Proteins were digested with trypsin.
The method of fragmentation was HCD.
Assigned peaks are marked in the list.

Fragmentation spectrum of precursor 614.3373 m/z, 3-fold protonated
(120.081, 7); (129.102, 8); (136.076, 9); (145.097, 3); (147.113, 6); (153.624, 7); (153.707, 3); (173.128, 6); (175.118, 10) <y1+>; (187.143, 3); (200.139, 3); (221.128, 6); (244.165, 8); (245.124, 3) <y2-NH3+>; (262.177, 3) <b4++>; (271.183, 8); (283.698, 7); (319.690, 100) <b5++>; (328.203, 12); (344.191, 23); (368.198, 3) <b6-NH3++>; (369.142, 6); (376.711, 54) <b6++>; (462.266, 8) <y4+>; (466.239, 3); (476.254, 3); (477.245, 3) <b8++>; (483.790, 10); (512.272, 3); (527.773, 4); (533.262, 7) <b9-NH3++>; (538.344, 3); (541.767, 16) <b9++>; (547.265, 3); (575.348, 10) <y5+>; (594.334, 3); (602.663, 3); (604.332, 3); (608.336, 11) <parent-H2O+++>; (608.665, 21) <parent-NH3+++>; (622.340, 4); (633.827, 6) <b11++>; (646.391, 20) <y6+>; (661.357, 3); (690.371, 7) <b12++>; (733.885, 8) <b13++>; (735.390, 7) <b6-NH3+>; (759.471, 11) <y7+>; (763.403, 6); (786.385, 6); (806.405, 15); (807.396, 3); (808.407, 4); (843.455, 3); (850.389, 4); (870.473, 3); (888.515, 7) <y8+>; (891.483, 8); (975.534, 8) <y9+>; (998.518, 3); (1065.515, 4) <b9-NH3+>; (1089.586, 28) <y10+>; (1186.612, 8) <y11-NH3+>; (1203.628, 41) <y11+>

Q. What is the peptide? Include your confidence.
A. RRPLN[Deamidated]NNSEIALSLSR - strong; else RRPLNN[Deamidated]NSEIALSLSR - very weak

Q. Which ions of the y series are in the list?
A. y1, y4, y5, y6, y7, y8, y9, y10 and y11.

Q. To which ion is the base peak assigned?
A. m/z 319.690 corresponds to b5++, i.e. the first 5 residues (RRPLN), charge 2+.